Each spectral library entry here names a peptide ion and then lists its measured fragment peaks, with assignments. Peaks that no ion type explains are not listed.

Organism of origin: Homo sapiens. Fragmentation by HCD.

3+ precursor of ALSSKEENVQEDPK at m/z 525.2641
  129.103|255 "y1-H2O"
  147.113|81 "y1"
  157.134|686 "a2"
  185.129|211 "b2"
  216.135|36 "SK internal"
  226.156|128 "y2-H2O"
  244.167|1000 "y2"
  303.167|36 "SSK internal"
  355.126|43 "EEN-H2O internal"
  373.137|67 "EEN internal"
  432.211|53 "SSKE internal"
  488.238|49 "y4"
  598.285|36 "y5-H2O"
  608.294|63 "b11++"
  616.299|117 "y5"
  651.813|40 "y11++"
  686.819|48 "y12-NH3++"
  687.322|61 "y12-NH3++ isotope"
  695.330|316 "y12++"
  715.365|44 "y6"
  829.414|40 "y7"
  842.401|40 "b8-NH3"
  859.418|69 "b8"
  958.460|104 "y8"
  1087.503|79 "y9"
Chance of being right: 99%

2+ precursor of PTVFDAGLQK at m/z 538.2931
  120.081|570 "immonium F"
  129.102|271 "y1-H2O"
  130.087|99 "y1-NH3"
  147.113|245 "y1"
  171.113|579 "a2"
  173.129|247 "TV-CO internal"
  181.097|583 "b2-H2O"
  199.108|578 "b2"
  201.123|158 "TV internal"
  258.145|241 "y2-NH3"
  275.171|251 "y2"
  280.165|284 "b3-H2O"
  516.317|448 "y5"
  631.339|290 "y6"
  778.409|1000 "y7"
  877.476|865 "y8"
  978.524|684 "y9"
Chance of being right: 99%